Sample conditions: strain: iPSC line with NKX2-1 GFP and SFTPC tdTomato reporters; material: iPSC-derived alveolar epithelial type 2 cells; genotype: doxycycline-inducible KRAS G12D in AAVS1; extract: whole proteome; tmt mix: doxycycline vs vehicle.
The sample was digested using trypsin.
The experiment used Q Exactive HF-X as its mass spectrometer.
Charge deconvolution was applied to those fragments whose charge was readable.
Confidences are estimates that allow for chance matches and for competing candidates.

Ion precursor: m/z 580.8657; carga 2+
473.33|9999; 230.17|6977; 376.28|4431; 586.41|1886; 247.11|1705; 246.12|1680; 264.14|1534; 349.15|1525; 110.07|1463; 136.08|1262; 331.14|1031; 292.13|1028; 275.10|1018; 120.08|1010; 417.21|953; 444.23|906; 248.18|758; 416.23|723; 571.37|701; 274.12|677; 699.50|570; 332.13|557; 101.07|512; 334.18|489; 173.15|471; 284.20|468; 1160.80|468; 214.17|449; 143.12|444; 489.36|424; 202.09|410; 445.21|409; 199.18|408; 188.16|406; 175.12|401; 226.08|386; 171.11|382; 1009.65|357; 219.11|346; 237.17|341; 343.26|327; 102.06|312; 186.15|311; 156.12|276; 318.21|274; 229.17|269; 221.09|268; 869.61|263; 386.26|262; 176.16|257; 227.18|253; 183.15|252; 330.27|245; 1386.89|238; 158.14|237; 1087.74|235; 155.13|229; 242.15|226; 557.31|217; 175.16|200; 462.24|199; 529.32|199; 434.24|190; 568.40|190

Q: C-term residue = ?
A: K, lysine.

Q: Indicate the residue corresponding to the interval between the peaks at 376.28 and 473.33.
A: The gap equals 97.05 and corresponds to proline (P), which has a residue mass of 97.05.

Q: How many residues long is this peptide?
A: Residues: 8.

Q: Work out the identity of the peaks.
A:
a1+	101.07
Imm-Y	136.08
internal GL-CO	143.12
internal GL	171.11
internal LI-CO	199.18
internal YG	221.09
internal LI	227.18
tag ion	230.17
a2+	264.14
b2-H2O+	274.12
b2-NH3+	275.10
internal GLI	284.20
b2+	292.13
b3-H2O+	331.14
b3-NH3+	332.13
internal YGL	334.18
b3+	349.15
y1+	376.28
a4+	434.24
b4-H2O+	444.23
b4-NH3+	445.21
b4+	462.24
y2+	473.33
b5-H2O+	557.31
y3-H2O+	568.40
y3+	586.41
y4+	699.50
y6+	869.61

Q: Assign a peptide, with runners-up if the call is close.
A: QYGLILPK(+229.16)
Probability: 99%
Also possible: none

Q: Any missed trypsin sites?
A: No, none.